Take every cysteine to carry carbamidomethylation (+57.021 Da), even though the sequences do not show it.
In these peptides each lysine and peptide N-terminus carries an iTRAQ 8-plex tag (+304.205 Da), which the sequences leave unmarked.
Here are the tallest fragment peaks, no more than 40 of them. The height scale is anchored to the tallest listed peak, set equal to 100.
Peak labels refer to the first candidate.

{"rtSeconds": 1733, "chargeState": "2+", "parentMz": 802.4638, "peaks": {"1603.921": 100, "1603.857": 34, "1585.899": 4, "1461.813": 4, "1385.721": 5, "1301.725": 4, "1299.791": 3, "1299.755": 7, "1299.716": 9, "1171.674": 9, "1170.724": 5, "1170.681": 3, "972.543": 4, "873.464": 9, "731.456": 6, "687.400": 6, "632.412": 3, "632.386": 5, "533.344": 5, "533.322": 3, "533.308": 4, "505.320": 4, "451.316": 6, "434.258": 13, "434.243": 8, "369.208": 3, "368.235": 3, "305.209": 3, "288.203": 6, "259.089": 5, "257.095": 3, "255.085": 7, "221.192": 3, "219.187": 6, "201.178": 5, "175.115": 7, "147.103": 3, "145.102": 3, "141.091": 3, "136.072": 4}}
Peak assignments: 288.203 y2 +LR | 873.464 y8 | 972.543 y9 +V | 1170.681 y11 +VV | 434.258 b1 +E | 533.322 b2 +V | 632.386 b3 +V | 731.456 b4 +V | 368.235 y3-NH3 | 505.320 a2 | 1603.921 precursor
What it could be:
#1 EVVVWGTGSPLR [90%]
Molecular formula: C66[13C]7H118N19[15N]O20
Monoisotopic mass: 1602.9036 Da
Intensity explained: 47%
Bonds covered: 5 of 11
Stretches of unproven order: W5-P10, L11-R12

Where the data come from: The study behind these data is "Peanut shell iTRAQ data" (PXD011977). Sample origin: Arachis hypogaea. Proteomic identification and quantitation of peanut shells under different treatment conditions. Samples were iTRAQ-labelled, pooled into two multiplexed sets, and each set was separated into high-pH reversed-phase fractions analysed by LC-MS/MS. Protease: trypsin. Acquisition instrument: TripleTOF 5600.